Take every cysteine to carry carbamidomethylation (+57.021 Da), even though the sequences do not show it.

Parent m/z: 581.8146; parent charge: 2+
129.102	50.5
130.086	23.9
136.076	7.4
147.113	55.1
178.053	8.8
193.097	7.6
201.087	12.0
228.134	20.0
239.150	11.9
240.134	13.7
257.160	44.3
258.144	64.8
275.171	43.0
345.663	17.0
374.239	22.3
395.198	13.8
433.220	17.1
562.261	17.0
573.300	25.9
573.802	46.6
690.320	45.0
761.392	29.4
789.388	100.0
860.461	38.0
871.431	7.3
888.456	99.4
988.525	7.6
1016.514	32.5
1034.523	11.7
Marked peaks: y1 +K at 147.113, y2 +Q at 275.171, y3 +V at 374.239, b3 +RFE at 433.220, b4 +E at 562.261, b5 +Q at 690.320, b5++ at 345.663, b6 +V at 789.388, b6++ at 395.198, b7 +V at 888.456, b8 +Q at 1016.514, y1-H2O at 129.102, y1-NH3 at 130.086, y2-H2O at 257.160, y2-NH3 at 258.144, b7-NH3 at 871.431, a6 at 761.392, a7 at 860.461, a8 at 988.525, precursor-NH3++ at 573.300, internal-QV at 228.134
Assignment: RFEEQVVQK - firm, 99%
Formula: C51H83N15O16
Precursor error: +0.4 ppm
Explained intensity: 87%
Backbone bonds with an ion: 6 of 8
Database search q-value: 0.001
Order not shown by the fragments: R1-E3

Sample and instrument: Metaproteomic analysis of biological traces recovered from historical garments to identify proteins from humans, microbes and other organisms. Thirteen textile samples were analysed. The sample: material: biological traces on historical clothing; extract: SDS-PAGE single band, trypsin digest. The protease used was trypsin. Acquisition instrument: Orbitrap Astral.